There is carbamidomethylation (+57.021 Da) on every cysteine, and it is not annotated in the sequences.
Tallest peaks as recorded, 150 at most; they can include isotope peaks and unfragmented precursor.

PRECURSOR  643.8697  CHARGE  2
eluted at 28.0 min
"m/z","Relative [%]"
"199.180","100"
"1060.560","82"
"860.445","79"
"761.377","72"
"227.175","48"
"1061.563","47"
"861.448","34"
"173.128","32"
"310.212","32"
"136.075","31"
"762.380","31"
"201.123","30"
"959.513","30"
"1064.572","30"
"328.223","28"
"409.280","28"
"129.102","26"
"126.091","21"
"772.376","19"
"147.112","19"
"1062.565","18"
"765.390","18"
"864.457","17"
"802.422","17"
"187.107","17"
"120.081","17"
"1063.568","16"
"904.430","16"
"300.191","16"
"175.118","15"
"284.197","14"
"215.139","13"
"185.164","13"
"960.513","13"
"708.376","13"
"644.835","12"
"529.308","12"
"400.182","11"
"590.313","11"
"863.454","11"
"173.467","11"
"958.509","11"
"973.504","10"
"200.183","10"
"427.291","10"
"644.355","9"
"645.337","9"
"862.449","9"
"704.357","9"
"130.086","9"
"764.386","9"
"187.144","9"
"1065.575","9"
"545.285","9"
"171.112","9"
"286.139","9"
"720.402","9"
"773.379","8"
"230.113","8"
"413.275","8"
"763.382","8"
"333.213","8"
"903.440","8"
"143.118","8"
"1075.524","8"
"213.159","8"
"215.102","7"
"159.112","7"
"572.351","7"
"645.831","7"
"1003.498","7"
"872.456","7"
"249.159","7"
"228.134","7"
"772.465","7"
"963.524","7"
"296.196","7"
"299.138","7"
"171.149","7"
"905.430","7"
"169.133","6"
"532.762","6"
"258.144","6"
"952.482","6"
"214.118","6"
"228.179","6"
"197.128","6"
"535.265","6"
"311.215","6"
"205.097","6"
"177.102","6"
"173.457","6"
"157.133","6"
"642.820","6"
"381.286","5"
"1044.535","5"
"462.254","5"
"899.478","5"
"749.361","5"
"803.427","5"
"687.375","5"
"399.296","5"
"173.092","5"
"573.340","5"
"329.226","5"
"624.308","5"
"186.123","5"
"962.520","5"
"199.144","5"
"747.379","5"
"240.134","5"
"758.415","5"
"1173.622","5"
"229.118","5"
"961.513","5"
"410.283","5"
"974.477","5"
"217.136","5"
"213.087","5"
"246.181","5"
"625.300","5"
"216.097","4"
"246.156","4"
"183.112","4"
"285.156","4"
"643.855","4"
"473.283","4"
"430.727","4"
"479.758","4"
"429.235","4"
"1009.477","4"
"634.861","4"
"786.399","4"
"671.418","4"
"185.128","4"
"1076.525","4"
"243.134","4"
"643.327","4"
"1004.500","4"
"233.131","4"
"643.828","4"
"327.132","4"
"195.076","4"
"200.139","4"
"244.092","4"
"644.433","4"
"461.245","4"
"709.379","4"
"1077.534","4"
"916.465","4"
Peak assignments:
mz,ion
147.112,y1 +K
246.181,y2 +V
333.213,y3 +S
462.254,y4 +E
590.313,y6 +GA
704.357,y7 +N
761.377,y8 +G
860.445,y9 +V
430.727,y9++
959.513,y10 +V
1060.560,y11 +T
227.175,b2 +II
328.223,b3 +T
427.291,b4 +V
129.102,y1-H2O
130.086,y1-NH3
310.212,b3-H2O
409.280,b4-H2O
199.180,a2
399.296,a4
634.861,precursor-H2O++
159.112,int(SV-CO)
171.149,int(VV-CO)
173.128,int(TV-CO)
183.112,int(TV-H2O)
187.107,int(SV)
187.144,int(IT-CO)
197.128,int(IT-H2O)
199.144,int(VV)
201.123,int(TV)
215.139,int(IT)
300.191,int(TVV)
413.275,int(ITVV)
200.183,a2 iso1
228.179,b2 iso1
311.215,b3-H2O iso1
329.226,b3 iso1
410.283,b4-H2O iso1
762.380,y8 iso1
763.382,y8 iso2
861.448,y9 iso1
862.449,y9 iso2
960.513,y10 iso1
961.513,y10 iso2
962.520,y10 iso3
1061.563,y11 iso1
1062.565,y11 iso2
1063.568,y11 iso3
Suggested sequence: IITVVGNGAESVK, 0.99
Elemental formula: C56H99N15O19
Calculated mass: 1285.7242 Da
Backbone bonds with an ion: 10 of 12
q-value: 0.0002
Residues the ladder does not order: G8-A9

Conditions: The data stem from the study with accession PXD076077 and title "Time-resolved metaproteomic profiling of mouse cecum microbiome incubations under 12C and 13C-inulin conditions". The enzyme used for digestion was trypsin. The instrument in this experiment was Orbitrap Fusion; ions were fragmented by HCD.